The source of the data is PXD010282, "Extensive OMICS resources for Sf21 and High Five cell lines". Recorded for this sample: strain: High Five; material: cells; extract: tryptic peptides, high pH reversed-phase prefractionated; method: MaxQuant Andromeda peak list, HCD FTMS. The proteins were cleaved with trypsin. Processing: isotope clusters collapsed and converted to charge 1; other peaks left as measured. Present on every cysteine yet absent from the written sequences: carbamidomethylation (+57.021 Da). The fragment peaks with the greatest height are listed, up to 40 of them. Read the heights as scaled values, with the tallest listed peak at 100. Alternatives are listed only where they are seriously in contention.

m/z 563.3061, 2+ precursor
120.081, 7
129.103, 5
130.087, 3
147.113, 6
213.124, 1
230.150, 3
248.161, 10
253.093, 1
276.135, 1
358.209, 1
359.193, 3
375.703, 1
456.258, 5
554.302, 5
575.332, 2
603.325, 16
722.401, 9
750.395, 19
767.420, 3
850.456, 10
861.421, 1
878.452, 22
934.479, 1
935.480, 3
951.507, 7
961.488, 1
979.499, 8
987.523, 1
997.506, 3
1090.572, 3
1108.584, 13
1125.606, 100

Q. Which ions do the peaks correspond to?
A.
147.113: y1
248.161: y2
456.258: b4
603.325: b5
750.395: b6
375.703: b6++
878.452: b7
979.499: b8
129.103: y1-H2O
130.087: y1-NH3
230.150: y2-H2O
358.209: y3-H2O
359.193: y3-NH3
861.421: b7-NH3
961.488: b8-H2O
575.332: a5
722.401: a6
850.456: a7
951.507: a8
554.302: prec-H2O++
1125.606: prec
276.135: FQ internal
120.081: immonium F

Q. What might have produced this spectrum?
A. RLGEFFQTK
Confidence: confident

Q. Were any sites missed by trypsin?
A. 1, on the C-terminal side of R1.

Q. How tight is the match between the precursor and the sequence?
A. The error is -0.2 ppm relative to the theoretical m/z of 563.3062.

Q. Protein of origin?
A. 116 kDa U5 small nuclear ribonucleoprotein component (LOC118262309, A0A2H1WWK8, Spodoptera frugiperda), residues 720 to 728 (shared; other genes: 1).

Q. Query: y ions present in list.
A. y1 and y2.